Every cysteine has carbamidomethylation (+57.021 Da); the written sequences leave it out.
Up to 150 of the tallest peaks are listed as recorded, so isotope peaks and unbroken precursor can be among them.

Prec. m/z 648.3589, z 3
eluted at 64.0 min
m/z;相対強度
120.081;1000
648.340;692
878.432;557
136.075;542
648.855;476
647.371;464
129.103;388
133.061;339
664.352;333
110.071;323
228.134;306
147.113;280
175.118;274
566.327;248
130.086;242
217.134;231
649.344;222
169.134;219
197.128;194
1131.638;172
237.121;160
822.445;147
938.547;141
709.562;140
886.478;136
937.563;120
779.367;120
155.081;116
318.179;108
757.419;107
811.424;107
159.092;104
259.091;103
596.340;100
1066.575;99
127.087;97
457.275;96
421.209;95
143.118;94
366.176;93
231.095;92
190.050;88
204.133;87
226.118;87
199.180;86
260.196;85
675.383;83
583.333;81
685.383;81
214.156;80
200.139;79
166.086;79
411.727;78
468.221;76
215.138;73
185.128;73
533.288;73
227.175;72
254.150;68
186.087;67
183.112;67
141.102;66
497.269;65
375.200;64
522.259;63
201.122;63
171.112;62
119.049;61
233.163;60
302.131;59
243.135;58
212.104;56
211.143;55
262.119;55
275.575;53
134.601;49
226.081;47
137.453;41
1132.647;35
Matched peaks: 147.113 [y1] | 204.133 [y2] | 457.275 [y5] | 685.383 [y7] | 822.445 [y8] | 411.727 [y8++] | 1131.638 [y11] | 566.327 [y11++] | 259.091 [b2] | 129.103 [y1-H2O] | 130.086 [y1-NH3] | 231.095 [a2] | 110.071 [H immonium] | 1132.647 [y11 isotope]
Candidate: EELNAVGVPVIHDLPGVGK
Est. probability: 90%
Mods: none
Molecular formula: C87H143N23O27
Monoisotopic mass: 1942.0524 Da
Error: +1.3 ppm
Cleavages seen: 7 of 18
Protein: Glucose dehydrogenase [FAD, quinone] isoform X1 (LOC100576547, A0A7M7MLH7)
Protein positions: 333-351

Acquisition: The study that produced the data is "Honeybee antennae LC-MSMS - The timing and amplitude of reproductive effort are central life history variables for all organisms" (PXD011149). Organism of origin: Apis mellifera. Protein cleavage by trypsin. Acquisition was done on Q Exactive.